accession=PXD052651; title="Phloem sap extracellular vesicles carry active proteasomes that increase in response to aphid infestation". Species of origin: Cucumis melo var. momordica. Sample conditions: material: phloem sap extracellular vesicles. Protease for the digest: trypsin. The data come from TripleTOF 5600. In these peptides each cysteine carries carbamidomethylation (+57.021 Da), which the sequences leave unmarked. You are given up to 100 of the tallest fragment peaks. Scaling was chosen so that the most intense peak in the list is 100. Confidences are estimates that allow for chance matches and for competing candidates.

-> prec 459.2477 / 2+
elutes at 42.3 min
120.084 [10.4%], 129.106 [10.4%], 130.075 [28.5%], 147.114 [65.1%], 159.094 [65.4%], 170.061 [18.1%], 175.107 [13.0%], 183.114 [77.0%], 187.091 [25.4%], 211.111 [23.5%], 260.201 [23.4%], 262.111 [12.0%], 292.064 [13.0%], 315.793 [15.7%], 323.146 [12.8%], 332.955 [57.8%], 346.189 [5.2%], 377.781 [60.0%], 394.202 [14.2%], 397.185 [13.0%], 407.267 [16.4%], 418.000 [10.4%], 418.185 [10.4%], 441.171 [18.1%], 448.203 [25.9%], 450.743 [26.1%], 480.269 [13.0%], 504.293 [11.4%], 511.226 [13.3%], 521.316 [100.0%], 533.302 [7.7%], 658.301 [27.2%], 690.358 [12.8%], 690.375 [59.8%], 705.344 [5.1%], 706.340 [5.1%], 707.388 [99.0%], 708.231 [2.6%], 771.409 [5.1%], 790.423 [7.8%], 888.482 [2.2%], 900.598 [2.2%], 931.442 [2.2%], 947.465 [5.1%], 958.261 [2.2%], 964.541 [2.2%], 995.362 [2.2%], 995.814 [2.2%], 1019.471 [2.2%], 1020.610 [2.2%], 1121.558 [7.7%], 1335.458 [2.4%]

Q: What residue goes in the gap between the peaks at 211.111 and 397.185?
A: A difference of 186.074 is observed; it matches tryptophan (W), residue mass 186.079.

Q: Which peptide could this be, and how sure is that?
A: (-17.03)-QVWNFIK
Certainty: 99%

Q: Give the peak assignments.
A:
ion	m/z
y1+	147.114
y2+	260.201
y3+	407.267
y4+	521.316
y5+	707.388
b2+	211.111
b3+	397.185
b4+	511.226
b5+	658.301
y5-NH3+	690.358
a2+	183.114
precursor-NH3++	450.743
int(WNF)	448.203
immonium F	120.084
immonium W	159.094

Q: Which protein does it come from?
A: Protein SIEVE ELEMENT OCCLUSION B (E6C27_scaffold501G001880, A0A5A7V141), residues 433 to 439.

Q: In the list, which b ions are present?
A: b2, b3, b4 and b5.